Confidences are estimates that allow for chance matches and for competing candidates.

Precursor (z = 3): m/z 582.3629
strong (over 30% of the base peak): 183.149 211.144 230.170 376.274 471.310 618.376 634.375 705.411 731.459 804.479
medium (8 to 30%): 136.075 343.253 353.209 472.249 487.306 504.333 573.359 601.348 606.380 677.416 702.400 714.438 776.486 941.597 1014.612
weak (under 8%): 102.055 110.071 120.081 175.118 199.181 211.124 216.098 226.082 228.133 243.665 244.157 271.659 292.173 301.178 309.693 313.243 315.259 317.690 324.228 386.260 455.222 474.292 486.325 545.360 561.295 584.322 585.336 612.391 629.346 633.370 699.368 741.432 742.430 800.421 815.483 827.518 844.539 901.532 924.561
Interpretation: (+229.16)-LQYAVPIINQK(+229.16) - 0.99
PTMs: a TMT 6/10/11-plex tag on the N-terminus and a TMT 6/10/11-plex tag on K11; Molecular formula: C76[13C]8H139N17[15N]2O20; Calculated monoisotopic mass: 1744.0653 Da; Precursor error: +0.9 ppm; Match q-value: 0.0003; Protein match: Kinesin family member 13B (KIF13B, A0A8V0YGI0); Species: Gallus gallus; Measured neutral mass: 1744.067 Da; Residues whose order the peaks leave open: none
Peak assignments: 136.075 Imm-Y, 183.149 internal PI-CO, 211.144 internal PI, 228.133 internal IN, 230.170 whole tag, 244.157 y2-NH3 2+, 301.178 y3-NH3 2+, 309.693 y3 2+, 315.259 a1, 324.228 internal PII, 343.253 b1, 376.274 y1, 471.310 b2, 486.325 y2-H2O, 487.306 y2-NH3, 504.333 y2, 601.348 y3-NH3, 606.380 a3, 618.376 y3, 634.375 b3, 677.416 a4, 705.411 b4, 714.438 y4-NH3, 731.459 y4, 776.486 a5, 804.479 b5, 827.518 y5-NH3, 844.539 y5, 901.532 b6, 924.561 y6-NH3, 941.597 y6, 1014.612 b7

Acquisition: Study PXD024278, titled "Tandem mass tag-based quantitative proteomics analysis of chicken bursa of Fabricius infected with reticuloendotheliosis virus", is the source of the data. The origin of the sample is Gallus gallus. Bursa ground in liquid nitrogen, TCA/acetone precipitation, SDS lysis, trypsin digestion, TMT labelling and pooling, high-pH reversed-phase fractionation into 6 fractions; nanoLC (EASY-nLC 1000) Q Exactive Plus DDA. Experimental condition: strain: specific-pathogen-free chicken; material: bursa of Fabricius; fraction: 8. Enzymatic digestion was performed using trypsin. Fragmentation was carried out by HCD, with Q Exactive Plus as the instrument.